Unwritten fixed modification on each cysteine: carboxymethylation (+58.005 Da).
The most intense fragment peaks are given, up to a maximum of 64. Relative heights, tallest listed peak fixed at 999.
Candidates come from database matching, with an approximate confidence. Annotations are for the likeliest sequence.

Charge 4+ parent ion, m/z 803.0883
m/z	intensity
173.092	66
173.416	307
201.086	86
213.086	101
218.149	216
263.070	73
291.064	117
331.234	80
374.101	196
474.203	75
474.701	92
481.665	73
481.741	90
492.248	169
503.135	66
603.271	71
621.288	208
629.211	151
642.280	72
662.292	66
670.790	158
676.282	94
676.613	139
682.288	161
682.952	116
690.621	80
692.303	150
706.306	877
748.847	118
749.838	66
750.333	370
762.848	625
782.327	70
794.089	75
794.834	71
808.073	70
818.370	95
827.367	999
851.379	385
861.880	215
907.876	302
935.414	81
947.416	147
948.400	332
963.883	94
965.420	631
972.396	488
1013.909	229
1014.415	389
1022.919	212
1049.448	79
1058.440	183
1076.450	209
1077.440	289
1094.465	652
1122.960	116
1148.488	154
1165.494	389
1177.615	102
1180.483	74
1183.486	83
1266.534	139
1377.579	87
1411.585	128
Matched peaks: y2 +AK 218.149 | y3 +I 331.234 | y4 +C 492.248 | y5 +E 621.288 | y6 +E 750.333 | y7 +T 851.379 | y8 +N 965.420 | y9 +E 1094.465 | y10 +A 1165.494 | b5 662.292 | b11++ 642.280 | b12++ +G 670.790 | b13++ +A 706.306 | b14++ +I 762.848 | b15++ +E 827.367 | b16++ +C 907.876 | b17++ +E 972.396 | b18++ +T 1022.919 | b18+++ 682.288 | b19++ +A 1058.440 | b20++ +E 1122.960 | y8-H2O 947.416 | y8-NH3 948.400 | y8-NH3++ 474.701 | y9-H2O 1076.450 | y9-NH3 1077.440 | y10-NH3 1148.488 | y12-H2O 1377.579 | b15-H2O++ 818.370 | b18-H2O++ 1013.909 | b18-NH3++ 1014.415 | internal-TA 173.092 | internal-AE 201.086 | internal-EC-CO 263.070 | internal-EC 291.064
Rank 1: TKCDRWSGFSGGAIECETAENTEECIAK 0.99
PTMs: only the fixed ones; Formula: C131H201N35O53S3; Monoisotopic mass: 3208.3271 Da; Intensity explained: 75%; Cleavages seen: 17 of 27; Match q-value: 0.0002; Source protein: Serotransferrin (TF, Q29443); Protein positions: 375-402; Observed mass: 3208.324 Da

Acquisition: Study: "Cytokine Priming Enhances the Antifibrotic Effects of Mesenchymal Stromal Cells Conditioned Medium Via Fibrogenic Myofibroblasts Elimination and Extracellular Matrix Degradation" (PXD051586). Sample: Homo sapiens. Sample details: strain: adipose-derived mesenchymal stromal cells; material: conditioned medium; treatment: none (resting); extract: proteins retained on 3 kDa filter. Proteolysis: trypsin. These spectra were measured on Orbitrap Fusion.